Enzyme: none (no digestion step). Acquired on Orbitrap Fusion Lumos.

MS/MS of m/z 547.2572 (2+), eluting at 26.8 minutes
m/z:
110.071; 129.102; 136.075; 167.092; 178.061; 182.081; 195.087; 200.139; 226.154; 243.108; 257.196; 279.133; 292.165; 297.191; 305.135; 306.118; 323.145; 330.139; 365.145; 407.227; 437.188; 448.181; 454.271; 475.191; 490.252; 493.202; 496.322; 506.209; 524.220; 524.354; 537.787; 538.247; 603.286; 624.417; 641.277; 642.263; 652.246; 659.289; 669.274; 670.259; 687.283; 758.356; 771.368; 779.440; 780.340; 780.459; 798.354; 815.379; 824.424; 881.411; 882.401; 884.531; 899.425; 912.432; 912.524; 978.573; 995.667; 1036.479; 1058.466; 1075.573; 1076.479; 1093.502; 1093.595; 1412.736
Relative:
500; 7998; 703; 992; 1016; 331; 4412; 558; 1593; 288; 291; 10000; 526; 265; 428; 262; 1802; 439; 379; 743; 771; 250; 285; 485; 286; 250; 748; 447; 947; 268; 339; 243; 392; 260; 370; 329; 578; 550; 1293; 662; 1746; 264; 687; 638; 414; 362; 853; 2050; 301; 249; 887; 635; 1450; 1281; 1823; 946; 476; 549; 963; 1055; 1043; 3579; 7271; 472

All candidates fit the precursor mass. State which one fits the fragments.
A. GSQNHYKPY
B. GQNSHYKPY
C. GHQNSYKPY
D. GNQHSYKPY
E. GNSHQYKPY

Chosen: C (GHQNSYKPY).

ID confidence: firm
Annotation: 279.133 is y(2), 195.087 is b(2), 1093.502 is prec, 815.379 is b(7), 323.145 is b(3), 687.283 is b(6), 226.154 is int. KP, 899.425 is y(7), 669.274 is b(6)-H2O, 912.432 is b(8), 167.092 is a(2), 524.220 is b(5), 882.401 is y(7)-NH3, 798.354 is b(7)-NH3, 437.188 is b(4), 407.227 is y(3), 136.075 is Imm-Y, 771.368 is y(6), 670.259 is b(6)-NH3, 659.289 is a(6), 1036.479 is y(8), 292.165 is int. YK, 110.071 is Imm-H, 506.209 is b(5)-H2O, 330.139 is int. QNS, 305.135 is b(3)-H2O, 365.145 is int. NSY, 182.081 is y(1), 243.108 is int. QN, 306.118 is b(3)-NH3, 493.202 is int. QNSY, 881.411 is y(7)-H2O, 538.247 is prec-H2O++